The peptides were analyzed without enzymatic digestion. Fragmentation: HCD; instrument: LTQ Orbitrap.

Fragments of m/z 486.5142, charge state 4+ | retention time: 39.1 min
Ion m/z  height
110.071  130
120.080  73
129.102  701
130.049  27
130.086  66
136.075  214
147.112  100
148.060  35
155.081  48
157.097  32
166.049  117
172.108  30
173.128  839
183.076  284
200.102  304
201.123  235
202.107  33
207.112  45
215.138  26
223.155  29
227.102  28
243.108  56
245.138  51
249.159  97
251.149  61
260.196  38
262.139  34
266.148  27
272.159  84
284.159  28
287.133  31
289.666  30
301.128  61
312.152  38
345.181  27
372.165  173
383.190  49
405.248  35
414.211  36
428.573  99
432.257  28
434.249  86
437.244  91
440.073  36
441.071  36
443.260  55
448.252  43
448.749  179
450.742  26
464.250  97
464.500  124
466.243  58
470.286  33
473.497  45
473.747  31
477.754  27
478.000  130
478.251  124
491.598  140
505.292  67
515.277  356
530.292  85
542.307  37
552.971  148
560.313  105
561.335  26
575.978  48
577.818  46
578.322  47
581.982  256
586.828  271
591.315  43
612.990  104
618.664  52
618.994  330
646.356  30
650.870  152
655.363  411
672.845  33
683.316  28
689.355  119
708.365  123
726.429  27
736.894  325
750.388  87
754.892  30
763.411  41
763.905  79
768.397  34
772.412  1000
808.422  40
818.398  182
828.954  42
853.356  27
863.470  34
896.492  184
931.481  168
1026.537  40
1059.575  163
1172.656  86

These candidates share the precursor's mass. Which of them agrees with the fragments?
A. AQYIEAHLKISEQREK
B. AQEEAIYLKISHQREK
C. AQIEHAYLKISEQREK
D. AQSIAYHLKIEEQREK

Final answer: D, AQSIAYHLKIEEQREK.

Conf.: high, 99%
Annotated peaks:
  110.071 immonium H
  129.102 y1-H2O
  130.086 y1-NH3
  136.075 immonium Y
  147.112 y1
  172.108 a2
  173.128 int SI-CO
  183.076 b2-NH3
  200.102 b2
  201.123 int SI
  223.155 int HL-CO
  251.149 int HL
  272.159 int SIA
  287.133 b3
  301.128 int YH
  345.181 y5^2
  372.165 int AYH
  383.190 b4-NH3
  414.211 int YHL
  432.257 y3
  437.244 y10^3
  466.243 y7^2
  491.598 y11^3
  515.277 y12^3
  530.292 y8^2
  542.307 y4-H2O
  552.971 y13^3
  560.313 y4
  578.322 y9-NH3^2
  581.982 y14^3
  586.828 y9^2
  646.356 y10-H2O^2
  655.363 y10^2
  689.355 y5
  736.894 y11^2
  763.411 y12-H2O^2
  763.905 y12-NH3^2
  772.412 y12^2
  818.398 y6
  828.954 y13^2
  863.470 y14-H2O^2
  931.481 y7
  1059.575 y8
  1172.656 y9